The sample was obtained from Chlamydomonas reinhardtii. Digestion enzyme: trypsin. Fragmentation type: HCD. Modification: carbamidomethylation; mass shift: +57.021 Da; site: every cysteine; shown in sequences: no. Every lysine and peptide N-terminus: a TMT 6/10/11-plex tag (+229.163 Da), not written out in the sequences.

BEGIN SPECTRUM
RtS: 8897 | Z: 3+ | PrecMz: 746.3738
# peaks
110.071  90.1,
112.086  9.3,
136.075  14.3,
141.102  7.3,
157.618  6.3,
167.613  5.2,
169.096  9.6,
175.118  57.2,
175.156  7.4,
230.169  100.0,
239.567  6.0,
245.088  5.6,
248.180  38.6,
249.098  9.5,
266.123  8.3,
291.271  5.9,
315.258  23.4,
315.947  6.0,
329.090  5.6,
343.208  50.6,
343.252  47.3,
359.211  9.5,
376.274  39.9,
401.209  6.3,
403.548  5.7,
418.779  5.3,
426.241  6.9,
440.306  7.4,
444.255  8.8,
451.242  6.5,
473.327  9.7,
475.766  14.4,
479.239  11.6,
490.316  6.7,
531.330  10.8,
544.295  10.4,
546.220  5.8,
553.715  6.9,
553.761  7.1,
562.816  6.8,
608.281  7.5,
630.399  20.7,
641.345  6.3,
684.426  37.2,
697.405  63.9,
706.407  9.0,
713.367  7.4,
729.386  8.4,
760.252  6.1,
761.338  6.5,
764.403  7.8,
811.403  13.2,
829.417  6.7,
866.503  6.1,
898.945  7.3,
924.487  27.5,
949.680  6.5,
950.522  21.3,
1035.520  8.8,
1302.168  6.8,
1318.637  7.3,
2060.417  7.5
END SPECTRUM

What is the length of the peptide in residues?
17 residues.

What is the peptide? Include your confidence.
- LPPFHEHQLEAANT(ph)PAR (prob. 0.99)

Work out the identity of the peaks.
m/z 110.071: imm H
m/z 112.086: imm R-NH3
m/z 141.102: internal-PA-CO
m/z 169.096: internal-PA
m/z 175.118: y1
m/z 230.169: whole tag
m/z 266.123: internal-HQ
m/z 315.258: a1
m/z 343.208: y3
m/z 343.252: b1
m/z 426.241: y4-H3PO4
m/z 440.306: b2
m/z 475.766: b6++
m/z 479.239: internal-PPFH
m/z 544.295: b7++
m/z 608.281: internal-PPFHE
m/z 684.426: b4
m/z 729.386: b10++
m/z 811.403: y8-H3PO4
m/z 898.945: y16-H3PO4++
m/z 924.487: y9-H3PO4
m/z 950.522: b6
m/z 1318.637: y12-H3PO4

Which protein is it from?
EF-hand domain-containing protein (CHLRE_01g051050v5, A8HNF2), residues 739 to 755.